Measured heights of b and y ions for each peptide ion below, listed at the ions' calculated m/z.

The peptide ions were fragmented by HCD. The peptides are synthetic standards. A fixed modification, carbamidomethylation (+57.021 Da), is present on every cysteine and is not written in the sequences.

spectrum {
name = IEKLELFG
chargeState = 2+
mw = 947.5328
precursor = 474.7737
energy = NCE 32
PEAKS
223.1077/100 <y2+>
243.1339/55 <b2+>
336.1918/7 <y3+>
363.7234/6 <b6++>
371.2289/39 <b3+>
465.2344/2 <y4+>
484.3130/64 <b4+>
578.3184/3 <y5+>
613.3555/75 <b5+>
706.4134/40 <y6+>
726.4396/68 <b6+>
835.4560/36 <y7+>
}

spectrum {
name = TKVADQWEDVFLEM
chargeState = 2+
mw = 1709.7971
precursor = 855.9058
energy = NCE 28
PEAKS
150.0583/23 <y1+>
230.1499/20 <b2+>
279.1009/52 <y2+>
329.2183/8 <b3+>
392.1850/28 <y3+>
400.2554/10 <b4+>
515.2824/13 <b5+>
537.2485/28 <b9++>
539.2534/12 <y4+>
586.7828/35 <b10++>
638.3218/5 <y5+>
643.3409/18 <b6+>
660.3170/25 <b11++>
716.8590/17 <b12++>
781.3803/12 <b13++>
829.4203/13 <b7+>
958.4629/15 <b8+>
1073.4899/37 <b9+>
1172.5582/100 <b10+>
1319.6266/90 <b11+>
1432.7107/45 <b12+>
1561.7533/7 <b13+>
}

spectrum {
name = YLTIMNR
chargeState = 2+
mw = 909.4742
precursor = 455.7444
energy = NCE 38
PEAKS
175.1190/21 <y1+>
277.1547/11 <b2+>
289.1619/7 <y2+>
378.2024/2 <b3+>
420.2024/27 <y3+>
533.2864/22 <y4+>
634.3341/100 <y5+>
747.4182/15 <y6+>
}

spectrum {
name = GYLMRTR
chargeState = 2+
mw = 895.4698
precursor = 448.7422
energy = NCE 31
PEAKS
175.1190/77 <y1+>
221.0921/100 <b2+>
276.1666/32 <y2+>
282.1577/13 <y4++>
334.1761/38 <b3+>
338.6998/42 <y5++>
420.2314/26 <y6++>
432.2677/9 <y3+>
563.3082/28 <y4+>
621.3177/21 <b5+>
676.3923/26 <y5+>
722.3654/13 <b6+>
}

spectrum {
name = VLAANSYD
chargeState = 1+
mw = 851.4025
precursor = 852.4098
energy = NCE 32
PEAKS
213.1598/85 <b2+>
284.1969/100 <b3+>
297.1081/42 <y2+>
355.2340/22 <b4+>
384.1401/13 <y3+>
469.2769/15 <b5+>
498.1831/10 <y4+>
556.3090/14 <b6+>
569.2202/6 <y5+>
640.2573/4 <y6+>
}

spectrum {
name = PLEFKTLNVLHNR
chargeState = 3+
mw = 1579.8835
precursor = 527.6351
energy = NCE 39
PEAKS
175.1190/36 <y1+>
211.1441/46 <b2+>
213.6140/16 <y3++>
270.1561/7 <y4++>
289.1619/32 <y2+>
319.6903/3 <y5++>
340.1867/30 <b3+>
358.7025/1 <b6++>
376.7117/4 <y6++>
415.2445/1 <b7++>
426.2208/96 <y3+>
433.2538/3 <y7++>
472.2660/1 <b8++>
483.7776/6 <y8++>
487.2551/10 <b4+>
521.8002/1 <b9++>
539.3049/100 <y4+>
547.8251/22 <y9++>
615.3501/5 <b5+>
621.3593/15 <y10++>
638.3733/38 <y5+>
685.8806/5 <y11++>
716.3978/4 <b6+>
742.4226/7 <y12++>
752.4162/56 <y6+>
829.4818/2 <b7+>
865.5002/38 <y7+>
943.5247/3 <b8+>
966.5479/64 <y8+>
1042.5931/1 <b9+>
1094.6429/12 <y9+>
1241.7113/4 <y10+>
}

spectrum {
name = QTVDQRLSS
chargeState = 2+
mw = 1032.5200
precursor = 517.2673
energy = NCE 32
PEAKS
106.0499/12 <y1+>
193.0819/15 <y2+>
230.1135/11 <b2+>
462.2671/21 <y4+>
464.7460/11 <b8++>
590.3256/100 <y5+>
705.3526/94 <y6+>
728.3686/2 <b6+>
804.4210/64 <y7+>
}

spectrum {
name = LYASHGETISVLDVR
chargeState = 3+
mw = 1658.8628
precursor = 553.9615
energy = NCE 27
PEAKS
175.1190/5 <y1+>
251.6528/5 <y4++>
274.1874/56 <y2+>
277.1547/12 <b2+>
301.1870/4 <y5++>
344.7030/5 <y6++>
348.1918/1 <b3+>
379.6770/2 <b7++>
389.2143/26 <y3+>
401.2451/2 <y7++>
430.2009/6 <b8++>
486.7429/3 <b9++>
502.2984/69 <y4+>
530.2589/8 <b10++>
572.2827/2 <b5+>
579.7931/1 <b11++>
601.3668/30 <y5+>
613.3304/10 <y11++>
629.3042/1 <b6+>
656.8464/7 <y12++>
688.3988/100 <y6+>
692.3650/62 <y13++>
758.3468/7 <b7+>
773.8966/34 <y14++>
801.4828/6 <y7+>
859.3945/46 <b8+>
902.5306/4 <y8+>
972.4785/14 <b9+>
1059.5105/10 <b10+>
1088.5946/6 <y10+>
1158.5790/4 <b11+>
}

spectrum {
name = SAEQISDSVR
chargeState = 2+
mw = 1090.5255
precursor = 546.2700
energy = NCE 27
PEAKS
159.0764/29 <b2+>
175.1190/6 <y1+>
274.1874/3 <y2+>
282.1428/1 <y5++>
288.1190/17 <b3+>
338.6848/3 <y6++>
361.2194/11 <y3+>
402.7141/5 <y7++>
416.1776/22 <b4+>
467.2354/7 <y8++>
476.2463/14 <y4+>
529.2617/10 <b5+>
563.2784/100 <y5+>
616.2937/2 <b6+>
676.3624/58 <y6+>
804.4210/32 <y7+>
933.4636/17 <y8+>
}

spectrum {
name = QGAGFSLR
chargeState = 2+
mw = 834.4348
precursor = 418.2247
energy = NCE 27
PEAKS
175.1190/21 <y1+>
186.0873/8 <b2+>
257.1244/5 <b3+>
261.6554/8 <y4++>
288.2030/13 <y2+>
290.1661/2 <y5++>
325.6847/3 <y6++>
375.2350/100 <y3+>
522.3035/39 <y4+>
579.3250/71 <y5+>
650.3621/35 <y6+>
707.3835/22 <y7+>
}